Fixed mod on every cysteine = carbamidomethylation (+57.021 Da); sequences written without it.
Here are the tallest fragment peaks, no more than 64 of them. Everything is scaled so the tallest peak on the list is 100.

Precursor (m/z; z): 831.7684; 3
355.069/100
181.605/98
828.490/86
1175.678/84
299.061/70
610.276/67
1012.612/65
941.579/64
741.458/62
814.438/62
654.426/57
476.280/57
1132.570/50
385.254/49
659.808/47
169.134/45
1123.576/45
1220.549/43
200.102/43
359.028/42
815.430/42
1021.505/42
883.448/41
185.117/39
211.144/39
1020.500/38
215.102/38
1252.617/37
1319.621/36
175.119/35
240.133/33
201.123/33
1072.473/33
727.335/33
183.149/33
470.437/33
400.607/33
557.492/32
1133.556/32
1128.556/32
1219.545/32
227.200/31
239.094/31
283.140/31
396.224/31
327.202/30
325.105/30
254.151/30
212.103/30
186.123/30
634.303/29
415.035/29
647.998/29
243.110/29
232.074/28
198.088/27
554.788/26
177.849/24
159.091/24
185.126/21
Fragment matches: 175.119 y1, 385.254 y3, 654.426 y6, 741.458 y7, 828.490 y8, 941.579 y9, 1012.612 y10, 1175.678 y11, 1072.473 b10, 1219.545 b11, 610.276 b11(2+), 659.808 b12(2+), 283.140 b3-18, 1220.549 b11 isotope
Top candidate: VSNNHVSGYNFVYAISSGVLPLR, very likely
Calculated mass: 2492.2812 Da; Error: +0.9 ppm; Backbone bonds with an ion: 10 of 22; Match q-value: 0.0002; Source protein: DDB1- and CUL4-associated factor 10 homolog (CG1523, Q9VAT2); Residues: 408-430; Protein's organism: Drosophila melanogaster; Measured neutral mass: 2492.283 Da; Order taken from the database: V1-N10, G18-L20, P21-L22

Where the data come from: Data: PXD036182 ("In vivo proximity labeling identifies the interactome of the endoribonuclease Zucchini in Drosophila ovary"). Sample species: Drosophila melanogaster. The peptides come from proteins digested with trypsin. Fragmentation by HCD; spectra measured on Orbitrap Eclipse.